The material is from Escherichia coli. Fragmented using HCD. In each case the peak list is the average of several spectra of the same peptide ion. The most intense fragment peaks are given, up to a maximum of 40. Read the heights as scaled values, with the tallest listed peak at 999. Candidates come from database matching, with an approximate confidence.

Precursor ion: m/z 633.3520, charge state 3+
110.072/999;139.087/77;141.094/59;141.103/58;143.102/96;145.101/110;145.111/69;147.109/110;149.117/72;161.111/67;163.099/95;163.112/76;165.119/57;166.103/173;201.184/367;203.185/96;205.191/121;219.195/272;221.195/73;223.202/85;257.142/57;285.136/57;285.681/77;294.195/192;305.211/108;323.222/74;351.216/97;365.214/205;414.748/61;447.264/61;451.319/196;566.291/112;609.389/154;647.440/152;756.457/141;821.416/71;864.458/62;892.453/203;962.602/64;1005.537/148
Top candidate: (+304.21)-TC(+57.02)PTGAIHFGTK(+304.21) (prob. 0.99)
Modified residues: an iTRAQ 8-plex tag on the N-terminus, carbamidomethylation on C2 and an iTRAQ 8-plex tag on K12; Molecular formula: C70[13C]14H136N22[15N]2O23S; Bonds covered: 7 of 11
Peak assignments: immonium H at 110.072, b6 at 892.453, y1 at 451.319, y3 at 609.389, b7 at 1005.537, y4 at 756.457, b2 at 566.291, tag ion at 305.211, b5 at 821.416, a6 at 864.458, y5^2 at 447.264